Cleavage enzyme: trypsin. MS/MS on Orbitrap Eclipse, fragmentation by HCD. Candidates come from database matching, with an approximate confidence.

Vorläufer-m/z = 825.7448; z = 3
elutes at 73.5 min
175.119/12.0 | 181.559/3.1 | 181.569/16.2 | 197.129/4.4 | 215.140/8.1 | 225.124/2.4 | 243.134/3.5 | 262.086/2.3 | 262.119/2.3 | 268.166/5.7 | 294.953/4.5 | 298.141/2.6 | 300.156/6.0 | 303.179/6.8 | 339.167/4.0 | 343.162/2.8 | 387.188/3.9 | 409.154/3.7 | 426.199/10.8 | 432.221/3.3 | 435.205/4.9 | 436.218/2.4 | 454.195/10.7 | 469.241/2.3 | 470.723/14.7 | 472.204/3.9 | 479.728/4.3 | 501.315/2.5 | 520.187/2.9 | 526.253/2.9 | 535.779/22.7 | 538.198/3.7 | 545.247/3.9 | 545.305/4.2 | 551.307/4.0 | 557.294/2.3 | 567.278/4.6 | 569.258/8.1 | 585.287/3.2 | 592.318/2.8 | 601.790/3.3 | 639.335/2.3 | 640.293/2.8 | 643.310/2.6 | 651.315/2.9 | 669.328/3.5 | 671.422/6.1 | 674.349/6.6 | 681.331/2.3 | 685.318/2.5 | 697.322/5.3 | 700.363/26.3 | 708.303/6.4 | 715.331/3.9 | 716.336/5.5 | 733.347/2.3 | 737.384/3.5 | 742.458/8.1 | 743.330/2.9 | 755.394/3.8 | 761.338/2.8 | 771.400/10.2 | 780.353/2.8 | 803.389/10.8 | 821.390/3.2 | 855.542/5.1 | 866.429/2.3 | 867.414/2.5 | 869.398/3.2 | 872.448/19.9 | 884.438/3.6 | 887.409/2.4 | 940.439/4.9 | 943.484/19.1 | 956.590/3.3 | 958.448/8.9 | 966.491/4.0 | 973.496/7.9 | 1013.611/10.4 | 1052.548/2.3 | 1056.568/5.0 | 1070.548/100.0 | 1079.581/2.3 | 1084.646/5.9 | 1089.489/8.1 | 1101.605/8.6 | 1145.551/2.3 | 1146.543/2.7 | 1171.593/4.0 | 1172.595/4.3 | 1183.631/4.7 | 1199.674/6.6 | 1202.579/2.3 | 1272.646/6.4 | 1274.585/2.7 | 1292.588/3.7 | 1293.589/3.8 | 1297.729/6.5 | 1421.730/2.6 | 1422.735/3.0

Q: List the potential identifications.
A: ELNDLK(ac)EFNM(ox)IPK(ac)EELEQR [high, 90%]

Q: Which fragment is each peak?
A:
ion	m/z
y1	175.119
a2	215.140
b2-H2O	225.124
b2	243.134
y2	303.179
b3-H2O	339.167
int. LND	343.162
int. FNM(ox)	409.154
y3	432.221
b4-H2O	454.195
b4	472.204
int. PK(ac)EE	526.253
y8²⁺	535.779
int. EFNM(ox)	538.198
y4	545.305
a5	557.294
b5-H2O	567.278
b5	585.287
y9²⁺	592.318
int. PK(ac)EEL	639.335
y5	674.349
b6-H2O	737.384
b6	755.394
y6	803.389
b7-H2O	866.429
b7-NH3	867.414
b7	884.438
y7	973.496
y8-H2O	1052.548
y8	1070.548
b9	1145.551
y9	1183.631
b10-H2O	1274.585
b10	1292.588
b10 13C	1293.589

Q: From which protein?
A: RNA polymerase-associated protein CTR9 (CTR9, P89105), residues 862 to 880.

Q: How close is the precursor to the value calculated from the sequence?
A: The calculated value is m/z 825.7406, and the resulting error is +5.1 ppm.

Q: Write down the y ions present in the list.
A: y1, y2, y3, y4, y5, y6, y7, y8 and y9.